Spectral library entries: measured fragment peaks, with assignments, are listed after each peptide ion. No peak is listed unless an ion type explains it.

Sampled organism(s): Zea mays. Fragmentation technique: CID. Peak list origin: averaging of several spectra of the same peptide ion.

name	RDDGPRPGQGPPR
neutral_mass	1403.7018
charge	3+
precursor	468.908
# Mass  Relative  assignment
509.772  999  y10²⁺
708.368  837  y7
518.741  599  b10²⁺
387.155  552  b3
624.798  482  y12²⁺
463.224  444  precursor-NH3³⁺
680.300  374  b6-NH3
444.178  273  b4
611.317  226  y6
426.239  192  y4
691.344  147  y7-NH3
615.794  143  b12²⁺
554.297  140  y5
558.257  135  b11-H2O²⁺
352.192  107  y3-NH3
272.128  102  b2
349.165  97  b6²⁺
481.266  96  y9²⁺
369.217  91  y3
834.370  88  b8-NH3
370.128  85  b3-NH3
541.229  81  b5
594.292  78  y6-NH3
462.896  70  precursor-H2O³⁺
490.235  67  b9²⁺
510.228  65  b10-NH3²⁺
427.149  64  b4-NH3
//
Estimated confidence: almost certain

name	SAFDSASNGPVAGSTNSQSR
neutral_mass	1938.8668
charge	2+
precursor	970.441
# Mass  Relative  assignment
836.372  999  y8
907.411  965  y9
961.920  854  precursor-NH3²⁺
1103.532  438  y11
837.326  410  b9
961.422  405  precursor-H2O²⁺
1033.446  370  b11
1160.549  343  y12
779.352  326  y7
780.305  292  b8
561.222  275  b6-H2O
1274.593  256  y13
1361.631  251  y14
666.260  240  b7
579.230  239  b6
763.288  224  b8-NH3
591.276  215  y5
692.325  214  y6
1087.462  194  b12-NH3
762.293  192  b8-H2O
820.301  191  b9-NH3
648.250  186  b7-H2O
508.198  183  b5
477.232  163  y4
1016.418  154  b11-NH3
//
Estimated confidence: almost certain